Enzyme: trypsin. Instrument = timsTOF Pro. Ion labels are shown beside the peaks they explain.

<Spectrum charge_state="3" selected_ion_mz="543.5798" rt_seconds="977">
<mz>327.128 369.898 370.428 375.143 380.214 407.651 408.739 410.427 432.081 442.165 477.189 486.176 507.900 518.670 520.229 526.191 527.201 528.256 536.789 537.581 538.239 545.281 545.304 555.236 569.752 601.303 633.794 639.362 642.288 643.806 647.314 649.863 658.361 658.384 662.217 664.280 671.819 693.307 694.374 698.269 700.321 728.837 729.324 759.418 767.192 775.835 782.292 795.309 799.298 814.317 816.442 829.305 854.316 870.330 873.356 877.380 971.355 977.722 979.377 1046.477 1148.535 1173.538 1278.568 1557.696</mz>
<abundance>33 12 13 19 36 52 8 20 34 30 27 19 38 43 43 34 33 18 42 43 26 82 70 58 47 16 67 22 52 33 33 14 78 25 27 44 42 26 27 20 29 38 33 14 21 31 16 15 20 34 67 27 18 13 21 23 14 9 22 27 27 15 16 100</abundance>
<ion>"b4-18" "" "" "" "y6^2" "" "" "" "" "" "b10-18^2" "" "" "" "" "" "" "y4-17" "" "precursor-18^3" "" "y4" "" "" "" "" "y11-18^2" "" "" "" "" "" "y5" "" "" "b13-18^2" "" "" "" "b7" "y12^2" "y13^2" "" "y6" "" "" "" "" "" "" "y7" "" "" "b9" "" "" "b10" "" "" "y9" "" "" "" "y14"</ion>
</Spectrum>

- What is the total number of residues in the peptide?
  Residues: 15.

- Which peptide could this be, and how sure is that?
  ATGDHTDDGTINFHK
Reliability: 99%

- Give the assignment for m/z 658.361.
  The peak at m/z 658.361 is y5: the last 5 residues (INFHK), charge 1+.

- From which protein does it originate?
  PhnA protein-like protein (Fjoh_4456, A5FBG1), residues 113 to 127.